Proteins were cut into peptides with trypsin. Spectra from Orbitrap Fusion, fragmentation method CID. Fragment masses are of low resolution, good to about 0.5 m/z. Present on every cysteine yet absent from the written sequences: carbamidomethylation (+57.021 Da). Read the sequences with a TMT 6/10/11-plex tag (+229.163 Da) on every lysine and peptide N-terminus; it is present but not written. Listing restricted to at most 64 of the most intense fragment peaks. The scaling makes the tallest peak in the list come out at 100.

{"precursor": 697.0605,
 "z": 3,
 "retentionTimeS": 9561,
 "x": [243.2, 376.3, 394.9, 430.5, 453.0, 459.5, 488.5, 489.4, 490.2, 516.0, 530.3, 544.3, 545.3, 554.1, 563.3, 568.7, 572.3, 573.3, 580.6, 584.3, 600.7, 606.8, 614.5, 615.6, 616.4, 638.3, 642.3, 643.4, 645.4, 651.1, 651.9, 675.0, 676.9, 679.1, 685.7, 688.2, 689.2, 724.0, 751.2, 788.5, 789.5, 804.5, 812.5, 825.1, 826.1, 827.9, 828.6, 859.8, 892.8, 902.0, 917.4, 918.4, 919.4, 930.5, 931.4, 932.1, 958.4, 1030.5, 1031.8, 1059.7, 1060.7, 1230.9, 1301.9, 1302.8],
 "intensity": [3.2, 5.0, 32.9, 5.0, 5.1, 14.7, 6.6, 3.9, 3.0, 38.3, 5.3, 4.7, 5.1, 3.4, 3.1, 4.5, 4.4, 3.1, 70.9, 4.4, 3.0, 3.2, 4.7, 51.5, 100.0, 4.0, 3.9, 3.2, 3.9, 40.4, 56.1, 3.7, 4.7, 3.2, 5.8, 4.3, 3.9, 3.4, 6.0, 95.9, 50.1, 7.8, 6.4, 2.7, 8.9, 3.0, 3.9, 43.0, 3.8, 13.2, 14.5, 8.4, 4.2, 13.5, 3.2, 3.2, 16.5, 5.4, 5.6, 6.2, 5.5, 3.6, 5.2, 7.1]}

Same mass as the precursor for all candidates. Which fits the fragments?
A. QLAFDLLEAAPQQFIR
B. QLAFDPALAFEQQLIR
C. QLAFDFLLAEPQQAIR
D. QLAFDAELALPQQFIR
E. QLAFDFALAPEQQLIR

(A)
Looking at matched b and y ions, we get 15 for A, 4 for B, 4 for C, 8 for D and 3 for E.

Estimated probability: 0.99
Fragment matches: 394.9 = y6(2+), 459.5 = b6(2+), 516.0 = b7(2+), 530.3 = y9(2+), 563.3 = y4, 580.6 = b8(2+), 615.6 = b9(2+), 651.1 = b10(2+), 788.5 = y6, 789.5 = y6+i, 804.5 = b5, 859.8 = y7, 917.4 = b6, 918.4 = b6+i, 930.5 = y8, 931.4 = y8+i, 958.4 = b15(2+), 1030.5 = b7, 1059.7 = y9, 1230.9 = b9, 1301.9 = b10